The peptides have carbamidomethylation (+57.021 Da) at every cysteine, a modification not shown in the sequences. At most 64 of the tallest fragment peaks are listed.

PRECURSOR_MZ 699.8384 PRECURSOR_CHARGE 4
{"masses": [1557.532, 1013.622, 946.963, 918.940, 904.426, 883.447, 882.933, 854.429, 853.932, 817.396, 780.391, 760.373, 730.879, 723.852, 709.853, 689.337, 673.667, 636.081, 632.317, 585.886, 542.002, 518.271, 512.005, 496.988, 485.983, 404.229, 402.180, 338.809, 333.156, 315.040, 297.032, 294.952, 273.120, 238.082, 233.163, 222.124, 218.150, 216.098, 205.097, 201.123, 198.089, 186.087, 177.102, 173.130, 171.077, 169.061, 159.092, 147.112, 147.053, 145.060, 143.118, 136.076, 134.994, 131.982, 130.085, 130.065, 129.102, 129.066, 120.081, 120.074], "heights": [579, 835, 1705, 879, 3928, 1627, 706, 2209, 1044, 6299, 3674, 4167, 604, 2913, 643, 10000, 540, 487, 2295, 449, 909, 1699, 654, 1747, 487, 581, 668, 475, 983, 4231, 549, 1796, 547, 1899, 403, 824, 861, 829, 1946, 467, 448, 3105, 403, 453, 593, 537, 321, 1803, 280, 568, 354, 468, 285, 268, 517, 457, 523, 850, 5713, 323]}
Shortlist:
1. SGAFGHLFRPDNFIFGQ[+0.9840]SGAGNNWAK (prob. 0.60)
2. SGAFGHLFRPDNFIFGQSGAGNNWAK picked at isotope +1 (prob. 0.35)
Precursor neutral mass: 2795.324 Da
Peak labels (top candidate):
immonium F 120.081
internal GA 129.066
y1-H2O+ 129.102
y1-NH3+ 130.085
b2+ 145.060
y1+ 147.112
immonium W 159.092
internal FG-CO 177.102
internal GAG 186.087
b3-H2O+ 198.089
y2-NH3+ 201.123
internal FG 205.097
b3+ 216.098
y2+ 218.150
internal SGAG 273.120
internal GAFG 333.156
b5-H2O+ 402.180
y3+ 404.229
y4+ 518.271
y5+ 632.317
y6+ 689.337
b13++ 723.852
y7+ 760.373
b14++ 780.391
b8+ 817.396
b15++ 853.932
y9+ 904.426
b17++ 946.963

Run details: The biological material was derived from Homo sapiens. Proteins were digested with trypsin. The method of fragmentation was HCD.